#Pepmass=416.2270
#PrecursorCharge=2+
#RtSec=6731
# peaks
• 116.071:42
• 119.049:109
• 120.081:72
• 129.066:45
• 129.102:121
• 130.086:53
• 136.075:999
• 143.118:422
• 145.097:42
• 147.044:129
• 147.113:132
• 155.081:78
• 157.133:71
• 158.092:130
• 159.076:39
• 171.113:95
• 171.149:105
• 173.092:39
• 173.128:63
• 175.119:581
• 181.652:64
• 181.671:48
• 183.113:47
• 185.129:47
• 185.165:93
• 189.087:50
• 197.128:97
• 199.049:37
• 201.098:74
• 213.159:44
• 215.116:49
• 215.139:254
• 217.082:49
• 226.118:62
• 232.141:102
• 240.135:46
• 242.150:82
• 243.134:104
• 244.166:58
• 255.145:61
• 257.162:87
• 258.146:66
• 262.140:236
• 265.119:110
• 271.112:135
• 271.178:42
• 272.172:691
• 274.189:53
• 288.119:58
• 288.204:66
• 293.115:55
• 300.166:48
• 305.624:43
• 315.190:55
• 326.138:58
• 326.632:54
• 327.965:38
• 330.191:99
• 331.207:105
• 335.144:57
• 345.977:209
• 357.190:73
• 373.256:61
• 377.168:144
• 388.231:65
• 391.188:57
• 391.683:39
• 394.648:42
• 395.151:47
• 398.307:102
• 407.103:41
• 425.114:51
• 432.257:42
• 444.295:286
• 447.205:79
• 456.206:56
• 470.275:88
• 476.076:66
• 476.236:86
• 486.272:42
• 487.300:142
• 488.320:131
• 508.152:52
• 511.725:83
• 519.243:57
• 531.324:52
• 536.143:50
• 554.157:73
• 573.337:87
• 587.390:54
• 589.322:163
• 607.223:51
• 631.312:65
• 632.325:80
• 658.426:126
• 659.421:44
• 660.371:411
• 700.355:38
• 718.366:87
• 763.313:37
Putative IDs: {"LELVDDK": "strong"}
Theoretical neutral mass: 830.4385 Da; Precursor error: +1.1 ppm; Matched intensity: 13%; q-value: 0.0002
Fragment matches: 215.139: a2 | 262.140: y2 | 589.322: y5 | 377.168: y3 | 147.113: y1 | 129.102: y1-H2O | 243.134: b2 | 718.366: y6 | 476.236: y4 | 130.086: y1-NH3 | 700.355: y6-H2O
Apparently also in the isolation window: GLSEAVVR (2+), giving 171.113: b2 | 175.119: y1 | 258.146: b3 | 274.189: y2 | 373.256: y3 | 444.295: y4 | 573.337: y5 | 660.371: y6

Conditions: The biological material was derived from Mycobacterium tuberculosis H37Rv. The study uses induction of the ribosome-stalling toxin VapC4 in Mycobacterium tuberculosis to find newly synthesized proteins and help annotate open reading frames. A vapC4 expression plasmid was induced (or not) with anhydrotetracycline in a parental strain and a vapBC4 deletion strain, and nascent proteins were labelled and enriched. Cleaved with trypsin. MS/MS acquired on Orbitrap Eclipse.